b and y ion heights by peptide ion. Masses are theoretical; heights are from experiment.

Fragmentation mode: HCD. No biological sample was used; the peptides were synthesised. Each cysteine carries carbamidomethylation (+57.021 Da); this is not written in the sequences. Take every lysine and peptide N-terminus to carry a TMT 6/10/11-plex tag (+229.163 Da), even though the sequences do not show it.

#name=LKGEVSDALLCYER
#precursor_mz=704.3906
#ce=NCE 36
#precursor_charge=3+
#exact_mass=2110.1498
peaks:
pk 175.119 430 <y(1)>, pk 304.162 20 <y(2)>, pk 343.254 110 <b(1)>
pk 350.760 100 <b(2)++>, pk 379.270 40 <b(3)++>, pk 443.792 599 <b(4)++>
pk 467.225 60 <y(3)>, pk 493.326 190 <b(5)++>, pk 536.842 110 <b(6)++>
pk 594.355 999 <b(7)++>, pk 627.255 150 <y(4)>, pk 629.874 629 <b(8)++>
pk 686.416 659 <b(9)++>, pk 740.340 160 <y(5)>, pk 742.958 280 <b(10)++>
pk 822.973 100 <b(11)++>, pk 853.424 100 <y(6)>, pk 884.959 180 <y(13)++>
pk 886.576 30 <b(4)>, pk 924.461 559 <y(7)>, pk 969.026 170 <b(13)++>
pk 985.645 20 <b(5)>, pk 1039.488 100 <y(8)>, pk 1126.520 220 <y(9)>
pk 1187.704 50 <b(7)>, pk 1225.588 160 <y(10)>, pk 1258.741 50 <b(8)>
pk 1354.631 30 <y(11)>, pk 1371.825 30 <b(9)>, pk 1411.652 120 <y(12)>
pk 1484.909 10 <b(10)>

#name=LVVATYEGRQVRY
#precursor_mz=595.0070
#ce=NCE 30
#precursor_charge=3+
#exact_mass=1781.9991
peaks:
pk 182.081 70 <y(1)>, pk 338.182 60 <y(2)>, pk 343.254 210 <b(1)>
pk 361.209 10 <y(5)++>, pk 389.720 999 <y(6)++>, pk 437.251 60 <y(3)>
pk 442.323 260 <b(2)>, pk 454.241 20 <y(7)++>, pk 535.773 30 <y(8)++>
pk 541.391 230 <b(3)>, pk 565.309 150 <y(4)>, pk 586.296 40 <y(9)++>
pk 609.856 110 <b(9)++>, pk 612.428 450 <b(4)>, pk 621.815 70 <y(10)++>
pk 671.349 160 <y(11)++>, pk 673.885 90 <b(10)++>, pk 713.476 300 <b(5)>
pk 720.883 270 <y(12)++>, pk 723.419 140 <b(11)++>, pk 778.432 40 <y(6)>
pk 876.539 60 <b(6)>, pk 1005.582 160 <b(7)>

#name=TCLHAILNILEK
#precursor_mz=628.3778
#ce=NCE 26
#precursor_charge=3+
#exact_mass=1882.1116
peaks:
pk 309.705 20 <y(3)++>, pk 366.247 10 <y(4)++>, pk 371.199 190 <b(4)++>
pk 376.276 190 <y(1)>, pk 406.718 729 <b(5)++>, pk 423.268 10 <y(5)++>
pk 463.260 729 <b(6)++>, pk 505.318 480 <y(2)>, pk 519.802 569 <b(7)++>
pk 576.823 999 <b(8)++>, pk 604.333 30 <b(3)>, pk 618.402 799 <y(3)>
pk 633.366 949 <b(9)++>, pk 689.908 230 <b(10)++>, pk 731.486 200 <y(4)>
pk 741.392 50 <b(4)>, pk 754.429 140 <b(11)++>, pk 812.429 40 <b(5)>
pk 845.529 420 <y(5)>, pk 925.513 50 <b(6)>, pk 958.613 240 <y(6)>
pk 1038.597 20 <b(7)>, pk 1071.698 60 <y(7)>, pk 1142.735 20 <y(8)>

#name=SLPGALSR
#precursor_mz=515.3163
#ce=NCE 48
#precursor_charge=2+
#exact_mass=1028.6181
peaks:
pk 175.119 899 <y(1)>, pk 262.151 140 <y(2)>, pk 300.677 20 <y(6)++>
pk 317.202 999 <b(1)>, pk 357.219 20 <y(7)++>, pk 375.235 50 <y(3)>
pk 430.286 539 <b(2)>, pk 446.272 30 <y(4)>, pk 503.294 60 <y(5)>
pk 527.339 20 <b(3)>, pk 584.361 420 <b(4)>, pk 600.346 230 <y(6)>
pk 655.398 210 <b(5)>, pk 713.430 40 <y(7)>, pk 768.482 20 <b(6)>

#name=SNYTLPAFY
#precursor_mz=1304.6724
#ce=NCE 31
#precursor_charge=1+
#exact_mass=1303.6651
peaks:
pk 317.202 50 <b(1)>, pk 329.150 30 <y(2)>, pk 431.245 120 <b(2)>
pk 497.239 50 <y(4)>, pk 594.308 260 <b(3)>, pk 695.356 999 <b(4)>
pk 808.440 799 <b(5)>, pk 905.493 70 <b(6)>, pk 976.530 150 <b(7)>
pk 1123.599 70 <b(8)>

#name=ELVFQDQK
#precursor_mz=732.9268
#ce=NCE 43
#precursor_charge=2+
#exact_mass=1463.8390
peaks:
pk 359.213 999 <b(1)>, pk 376.276 190 <y(1)>, pk 472.297 739 <b(2)>
pk 504.334 380 <y(2)>, pk 571.365 380 <b(3)>, pk 619.361 100 <y(3)>
pk 718.434 90 <b(4)>, pk 747.420 70 <y(4)>, pk 846.492 40 <b(5)>
pk 894.488 80 <y(5)>, pk 961.519 70 <b(6)>, pk 993.557 20 <y(6)>
pk 1089.578 20 <b(7)>, pk 1106.641 20 <y(7)>

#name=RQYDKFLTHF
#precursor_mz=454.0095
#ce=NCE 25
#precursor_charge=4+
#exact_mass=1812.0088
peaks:
pk 166.086 310 <y(1)>, pk 193.639 20 <b(1)++>, pk 303.145 100 <y(2)>
pk 383.898 10 <b(5)+++>, pk 396.714 90 <b(4)++>, pk 404.193 30 <y(3)>
pk 432.920 80 <b(6)+++>, pk 470.615 180 <b(7)+++>, pk 504.298 999 <b(8)+++>
pk 511.305 60 <y(6)++>, pk 517.277 20 <y(4)>, pk 549.984 799 <b(9)+++>
pk 568.819 20 <y(7)++>, pk 705.419 20 <b(7)++>, pk 755.943 80 <b(8)++>

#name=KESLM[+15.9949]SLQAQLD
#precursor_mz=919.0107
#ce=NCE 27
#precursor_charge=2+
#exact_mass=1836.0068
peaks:
pk 247.129 48 <y(2)>, pk 375.187 95 <y(3)>, pk 575.831 95 <b(6)++>
pk 587.428 48 <b(1)>, pk 632.373 190 <b(7)++>, pk 696.402 619 <b(8)++>
pk 716.471 48 <b(2)>, pk 731.921 523 <b(9)++>, pk 795.950 999 <b(10)++>
pk 852.492 476 <b(11)++>, pk 916.587 48 <b(4)>, pk 1063.622 48 <b(5)>
pk 1263.738 48 <b(7)>, pk 1391.797 48 <b(8)>